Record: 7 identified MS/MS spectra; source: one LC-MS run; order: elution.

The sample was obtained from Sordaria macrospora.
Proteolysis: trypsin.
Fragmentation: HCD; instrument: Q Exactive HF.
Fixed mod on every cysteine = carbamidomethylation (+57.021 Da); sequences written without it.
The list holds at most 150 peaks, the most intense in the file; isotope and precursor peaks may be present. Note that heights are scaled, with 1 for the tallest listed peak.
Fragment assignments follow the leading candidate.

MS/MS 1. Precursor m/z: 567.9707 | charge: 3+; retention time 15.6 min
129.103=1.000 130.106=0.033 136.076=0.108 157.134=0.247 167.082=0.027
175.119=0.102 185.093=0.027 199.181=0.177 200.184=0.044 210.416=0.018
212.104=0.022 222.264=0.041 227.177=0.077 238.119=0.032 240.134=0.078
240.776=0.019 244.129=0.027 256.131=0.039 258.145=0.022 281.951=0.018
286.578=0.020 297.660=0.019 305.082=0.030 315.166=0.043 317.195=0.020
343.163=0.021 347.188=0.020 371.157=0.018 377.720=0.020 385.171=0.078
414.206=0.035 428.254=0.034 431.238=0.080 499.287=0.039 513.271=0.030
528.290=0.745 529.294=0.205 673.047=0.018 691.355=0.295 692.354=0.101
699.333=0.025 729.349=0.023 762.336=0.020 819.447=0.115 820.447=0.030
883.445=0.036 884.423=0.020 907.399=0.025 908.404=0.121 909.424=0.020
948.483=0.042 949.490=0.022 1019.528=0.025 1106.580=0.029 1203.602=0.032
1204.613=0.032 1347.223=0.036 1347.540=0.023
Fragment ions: y5 = 528.290, y6 = 691.355, a2 = 157.134, y5 isotope = 529.294, y7 = 819.447, Imm-Y = 136.076, y1 = 175.119, y6 isotope = 692.354, y4 = 431.238, internal PSAE = 385.171, internal EK-H2O = 240.134, internal KDA = 315.166, y8 = 948.483, b5 = 499.287, y5-NH3 2+ = 256.131, b9 = 883.445, y4-NH3 = 414.206, b4 = 428.254, y11 isotope = 1204.613, y11 = 1203.602, y7 isotope = 820.447, internal PSAEK = 513.271, internal PS-H2O = 167.082, internal KD = 244.129, internal PS = 185.093, y9 = 1019.528, internal PN = 212.104, y8 isotope = 949.490, internal EK = 258.145, y3 = 317.195, internal DAPS = 371.157
Best candidate: ALKDAPSAEKYPNAAR (very strong, 99%)
Modifications: none; Explained intensity: 59%; Cleavages seen: 10 of 15

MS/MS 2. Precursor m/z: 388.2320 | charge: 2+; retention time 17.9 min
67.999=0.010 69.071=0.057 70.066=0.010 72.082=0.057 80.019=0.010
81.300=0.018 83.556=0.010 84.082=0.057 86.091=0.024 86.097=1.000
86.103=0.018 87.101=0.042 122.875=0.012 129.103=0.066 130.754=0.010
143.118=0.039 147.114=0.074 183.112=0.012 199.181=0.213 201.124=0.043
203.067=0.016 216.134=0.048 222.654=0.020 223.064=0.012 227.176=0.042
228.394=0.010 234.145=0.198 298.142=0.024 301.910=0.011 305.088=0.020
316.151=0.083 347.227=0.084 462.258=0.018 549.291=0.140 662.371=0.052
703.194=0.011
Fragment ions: Imm-L/I = 86.097, a2 = 199.181, y2 = 234.145, y5 = 549.291, y3 = 347.227, internal LSD = 316.151, y1 = 147.114, y1-H2O = 129.103, Imm-K-NH3 = 84.082, y6 = 662.371, y2-H2O = 216.134, internal LS = 201.124, Imm-L/I isotope = 87.101, b2 = 227.176, internal LSD-H2O = 298.142, y4 = 462.258, internal SD = 203.067, internal LS-H2O = 183.112
Best candidate: ILSDISK (very strong, 99%)
Modifications: none; Explained intensity: 86%; Cleavages seen: 6 of 6

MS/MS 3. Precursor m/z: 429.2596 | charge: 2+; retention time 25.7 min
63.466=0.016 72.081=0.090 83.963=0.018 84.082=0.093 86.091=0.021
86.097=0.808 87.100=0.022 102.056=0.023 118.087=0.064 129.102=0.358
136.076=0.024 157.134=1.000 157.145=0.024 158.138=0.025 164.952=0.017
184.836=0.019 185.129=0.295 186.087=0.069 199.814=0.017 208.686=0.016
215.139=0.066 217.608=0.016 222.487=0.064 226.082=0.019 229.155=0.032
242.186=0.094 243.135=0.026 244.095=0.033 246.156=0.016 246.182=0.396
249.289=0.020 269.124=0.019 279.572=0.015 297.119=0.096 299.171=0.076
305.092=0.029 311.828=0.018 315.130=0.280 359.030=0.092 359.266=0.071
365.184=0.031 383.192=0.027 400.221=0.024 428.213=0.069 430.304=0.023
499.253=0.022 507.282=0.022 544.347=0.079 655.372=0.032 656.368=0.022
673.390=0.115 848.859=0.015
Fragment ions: a2 = 157.134, Imm-L/I = 86.097, y2 = 246.182, b2 = 185.129, internal ENA = 315.130, y6 = 673.390, internal ENA-H2O = 297.119, internal IK = 242.186, Imm-K-NH3 = 84.082, Imm-V = 72.081, y5 = 544.347, internal NAI = 299.171, y3 = 359.266, internal LENA = 428.213, internal NA = 186.087, internal LE-CO = 215.139, y1 = 118.087, internal EN = 244.095, y2-NH3 = 229.155, internal LE = 243.135, a2 isotope = 158.138, Imm-E = 102.056, Imm-L/I isotope = 87.100, b5 = 499.253, internal EN-H2O = 226.082
Best candidate: ALENAIKV (very strong, 99%)
Modifications: none; Explained intensity: 80%; Cleavages seen: 5 of 7

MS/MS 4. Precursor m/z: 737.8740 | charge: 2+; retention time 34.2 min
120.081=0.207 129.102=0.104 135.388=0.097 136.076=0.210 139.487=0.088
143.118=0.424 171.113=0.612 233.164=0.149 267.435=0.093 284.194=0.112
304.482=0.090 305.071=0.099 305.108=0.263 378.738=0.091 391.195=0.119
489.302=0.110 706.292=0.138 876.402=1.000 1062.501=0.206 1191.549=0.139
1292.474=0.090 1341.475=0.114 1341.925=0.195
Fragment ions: y8 = 876.402, b2 = 171.113, a2 = 143.118, y10 = 1062.501, y11 = 1191.549, y6 = 706.292, y3 = 391.195, b3 = 284.194
Best candidate: AVLESVGIEADSER (strong, 90%)
Modifications: none; Explained intensity: 58%; Cleavages seen: 6 of 13

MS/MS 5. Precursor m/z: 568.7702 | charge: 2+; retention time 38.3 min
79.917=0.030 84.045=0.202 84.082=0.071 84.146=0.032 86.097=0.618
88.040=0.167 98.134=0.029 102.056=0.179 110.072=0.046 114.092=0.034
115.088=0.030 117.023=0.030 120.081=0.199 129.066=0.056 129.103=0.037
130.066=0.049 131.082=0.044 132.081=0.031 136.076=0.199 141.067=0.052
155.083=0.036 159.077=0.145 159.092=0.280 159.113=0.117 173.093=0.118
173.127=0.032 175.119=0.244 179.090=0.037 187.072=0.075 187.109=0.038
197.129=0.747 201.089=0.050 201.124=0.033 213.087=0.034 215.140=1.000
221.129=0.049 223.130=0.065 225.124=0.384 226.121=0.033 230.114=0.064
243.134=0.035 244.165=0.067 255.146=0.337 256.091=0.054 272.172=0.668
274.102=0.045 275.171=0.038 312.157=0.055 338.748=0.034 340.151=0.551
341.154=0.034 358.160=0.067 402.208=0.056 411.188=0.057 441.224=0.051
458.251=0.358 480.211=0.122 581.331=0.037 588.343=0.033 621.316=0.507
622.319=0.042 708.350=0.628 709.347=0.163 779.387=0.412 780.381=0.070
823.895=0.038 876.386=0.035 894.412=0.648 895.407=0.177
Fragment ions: a2 = 215.140, y2 = 272.172, y7 = 894.412, y5 = 708.350, Imm-L/I = 86.097, b3-H2O = 340.151, y4 = 621.316, y6 = 779.387, b2-H2O = 225.124, y3 = 458.251, y2-NH3 = 255.146, Imm-W = 159.092, y1 = 175.119, Imm-E-H2O = 84.045, Imm-Y = 136.076, a1 = 102.056, Imm-D = 88.040, y5 isotope = 709.347, internal AS = 159.077, internal DA = 187.072, b3 = 358.160, b4-H2O = 411.188, internal DAS-H2O = 256.091, internal AS-H2O = 141.067, y3-NH3 = 441.224, internal DAS = 274.102, internal AS-CO = 131.082, y4 isotope = 622.319, b2 = 243.134, b3-H2O isotope = 341.154
Best candidate: ELDASYWPR (strong, 90%)
Modifications: none; Explained intensity: 74%; Cleavages seen: 7 of 8

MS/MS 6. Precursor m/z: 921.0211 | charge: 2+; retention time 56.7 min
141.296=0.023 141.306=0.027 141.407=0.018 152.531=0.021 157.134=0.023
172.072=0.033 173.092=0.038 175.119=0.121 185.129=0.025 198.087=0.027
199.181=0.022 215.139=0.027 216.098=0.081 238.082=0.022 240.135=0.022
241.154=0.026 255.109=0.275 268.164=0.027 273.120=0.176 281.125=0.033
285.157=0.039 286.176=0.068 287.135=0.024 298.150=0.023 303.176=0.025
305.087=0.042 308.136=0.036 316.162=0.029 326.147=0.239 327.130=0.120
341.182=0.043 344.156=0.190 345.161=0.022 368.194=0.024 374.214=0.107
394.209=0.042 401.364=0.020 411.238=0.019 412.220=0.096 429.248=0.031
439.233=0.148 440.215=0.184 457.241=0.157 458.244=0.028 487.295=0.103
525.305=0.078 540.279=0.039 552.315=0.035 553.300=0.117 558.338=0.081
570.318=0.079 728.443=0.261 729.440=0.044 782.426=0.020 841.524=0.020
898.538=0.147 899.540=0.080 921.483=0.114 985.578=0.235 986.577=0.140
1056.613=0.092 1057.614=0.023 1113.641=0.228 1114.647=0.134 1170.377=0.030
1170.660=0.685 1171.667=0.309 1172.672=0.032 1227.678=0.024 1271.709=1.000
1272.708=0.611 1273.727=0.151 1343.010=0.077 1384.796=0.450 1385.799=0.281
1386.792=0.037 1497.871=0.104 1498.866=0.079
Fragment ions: y14 = 1271.709, y13 = 1170.660, y14 isotope = 1272.708, y15 = 1384.796, y13 isotope = 1171.667, y15 isotope = 1385.799, b3-H2O = 255.109, y7 = 728.443, b4-H2O = 326.147, y10 = 985.578, y12 = 1113.641, b4 = 344.156, b5-NH3 = 440.215, b3 = 273.120, b5 = 457.241, b5-H2O = 439.233, y9 = 898.538, y10 isotope = 986.577, y12 isotope = 1114.647, y1 = 175.119, b4-NH3 = 327.130, b6-NH3 = 553.300, y3 = 374.214, y16 = 1497.871, y4 = 487.295, y11 = 1056.613, internal NT = 216.098, y5 = 558.338, y9 isotope = 899.540, y16 isotope = 1498.866, b6 = 570.318, internal TAL = 286.176, y7 isotope = 729.440, internal TA = 173.092, y15 2nd isotope = 1386.792, b6-H2O = 552.315, b2 = 172.072, y13 2nd isotope = 1172.672, a5 = 429.248, a4 = 316.162, b5 isotope = 458.244, internal IT = 215.139, internal NT-H2O = 198.087, internal TAL-H2O = 268.164, y2 = 303.176, internal AL = 185.129, internal NTA = 287.135, internal AL-CO = 157.134, y11 isotope = 1057.614, b4 isotope = 345.161, y8 = 841.524
Best candidate: GNTALITGGASGIGLALAQR (very strong, 99%)
Modifications: none; Explained intensity: 87%; Cleavages seen: 17 of 19

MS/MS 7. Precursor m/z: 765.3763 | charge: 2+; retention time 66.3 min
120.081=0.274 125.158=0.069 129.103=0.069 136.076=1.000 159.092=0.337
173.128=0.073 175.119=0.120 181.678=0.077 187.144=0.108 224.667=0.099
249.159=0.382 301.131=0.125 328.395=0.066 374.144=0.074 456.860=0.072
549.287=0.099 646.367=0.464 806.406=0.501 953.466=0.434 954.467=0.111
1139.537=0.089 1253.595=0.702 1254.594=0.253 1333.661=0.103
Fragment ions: Imm-Y = 136.076, y10 = 1253.595, y6 = 806.406, y5 = 646.367, y7 = 953.466, a2 = 249.159, Imm-W = 159.092, Imm-F = 120.081, y10 isotope = 1254.594, internal GGW = 301.131, y1 = 175.119, y7 isotope = 954.467, y8 = 1139.537
Best candidate: LYGGWFCPFVQR (very strong, 99%)
Modifications: only the fixed ones; Explained intensity: 84%; Cleavages seen: 6 of 11